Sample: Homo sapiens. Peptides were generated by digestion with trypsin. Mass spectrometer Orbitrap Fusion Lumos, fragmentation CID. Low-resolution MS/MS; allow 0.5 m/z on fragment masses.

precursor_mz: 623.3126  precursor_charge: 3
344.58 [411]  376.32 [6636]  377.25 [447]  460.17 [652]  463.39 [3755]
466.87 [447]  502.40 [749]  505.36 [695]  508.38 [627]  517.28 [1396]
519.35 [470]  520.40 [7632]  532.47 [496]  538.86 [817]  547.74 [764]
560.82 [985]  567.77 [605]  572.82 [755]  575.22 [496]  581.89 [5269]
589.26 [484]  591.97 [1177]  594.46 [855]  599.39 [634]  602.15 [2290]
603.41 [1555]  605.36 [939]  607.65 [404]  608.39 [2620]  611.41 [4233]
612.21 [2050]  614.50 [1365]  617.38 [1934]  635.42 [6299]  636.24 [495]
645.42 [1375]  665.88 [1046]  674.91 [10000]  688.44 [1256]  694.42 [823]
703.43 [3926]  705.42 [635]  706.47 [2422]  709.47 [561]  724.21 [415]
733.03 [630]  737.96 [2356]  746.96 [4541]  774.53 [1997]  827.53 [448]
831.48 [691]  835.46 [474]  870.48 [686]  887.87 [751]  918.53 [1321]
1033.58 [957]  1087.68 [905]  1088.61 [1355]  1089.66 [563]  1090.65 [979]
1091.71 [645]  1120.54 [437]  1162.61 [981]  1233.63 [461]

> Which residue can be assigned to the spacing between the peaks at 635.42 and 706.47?
A difference of 71.05 is observed; it matches alanine (A), residue mass 71.04.

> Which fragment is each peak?
376.32 [y1] | 463.39 [y2] | 520.40 [y3] | 635.42 [y4] | 706.47 [y5] | 835.46 [y6] | 519.35 [y8++] | 547.74 [y9++] | 532.47 [b4] | 645.42 [b5] | 774.53 [b6] | 831.48 [b7] | 918.53 [b8] | 1033.58 [b9] | 517.28 [b9++] | 1162.61 [b10] | 581.89 [b10++] | 1233.63 [b11] | 674.91 [b12++] | 703.43 [b13++] | 746.96 [b14++] | 502.40 [y3-H2O] | 688.44 [y5-H2O] | 466.87 [y7-H2O++] | 538.86 [y9-H2O++] | 603.41 [y10-H2O++] | 508.38 [b9-H2O++] | 572.82 [b10-H2O++] | 608.39 [b11-H2O++] | 665.88 [b12-H2O++] | 694.42 [b13-H2O++] | 737.96 [b14-H2O++] | 377.25 [y1 isotope] | 636.24 [y4 isotope]

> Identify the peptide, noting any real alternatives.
{"LRFDIEGSDEADGSK(+229.16)": "99%"}

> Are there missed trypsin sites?
n = 1; after R2.

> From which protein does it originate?
Retinoblastoma-associated protein (RB1, P06400), residues 875 to 889.

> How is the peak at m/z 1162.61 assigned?
The peak at m/z 1162.61 is assigned to b10, which represents the first 10 residues (LRFDIEGSDE), charge 1+.

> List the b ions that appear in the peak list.
b4, b5, b6, b7, b8, b9, b10, b11, b12, b13 and b14.